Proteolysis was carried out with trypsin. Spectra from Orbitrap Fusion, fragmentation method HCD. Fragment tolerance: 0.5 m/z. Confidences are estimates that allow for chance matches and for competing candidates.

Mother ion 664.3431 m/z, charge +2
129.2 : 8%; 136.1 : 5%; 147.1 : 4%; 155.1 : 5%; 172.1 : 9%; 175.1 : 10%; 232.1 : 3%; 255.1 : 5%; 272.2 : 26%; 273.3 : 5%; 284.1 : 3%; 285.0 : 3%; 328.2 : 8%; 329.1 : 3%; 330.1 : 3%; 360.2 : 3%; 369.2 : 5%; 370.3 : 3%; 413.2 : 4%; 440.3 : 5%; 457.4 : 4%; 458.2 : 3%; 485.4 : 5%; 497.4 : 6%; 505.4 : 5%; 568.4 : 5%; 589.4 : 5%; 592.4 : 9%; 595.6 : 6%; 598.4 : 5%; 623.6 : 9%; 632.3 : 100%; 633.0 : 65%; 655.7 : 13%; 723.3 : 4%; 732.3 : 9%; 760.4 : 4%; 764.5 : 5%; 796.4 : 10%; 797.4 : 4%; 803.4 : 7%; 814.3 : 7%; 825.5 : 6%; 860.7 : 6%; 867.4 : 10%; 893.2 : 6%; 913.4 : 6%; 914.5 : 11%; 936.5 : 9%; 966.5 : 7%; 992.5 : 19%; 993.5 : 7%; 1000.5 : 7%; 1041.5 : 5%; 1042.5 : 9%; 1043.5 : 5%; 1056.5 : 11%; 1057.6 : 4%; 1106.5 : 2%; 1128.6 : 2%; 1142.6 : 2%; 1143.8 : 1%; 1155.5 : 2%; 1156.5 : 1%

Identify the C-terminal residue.
The residue is arginine (R).

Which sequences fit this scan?
* RDVPGTLMEPGR	99%

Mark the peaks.
  175.1 y1 +R
  232.1 y2 +G
  589.4 y5 +MEP
  803.4 y7 +TL
  1056.5 y10 +VPG
  272.2 b2 +RD
  255.1 b2-NH3
  129.2 a1
  497.4 a5
  598.4 a6
  655.7 precursor-H2O^2
  1057.6 y10 13C

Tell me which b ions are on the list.
b2.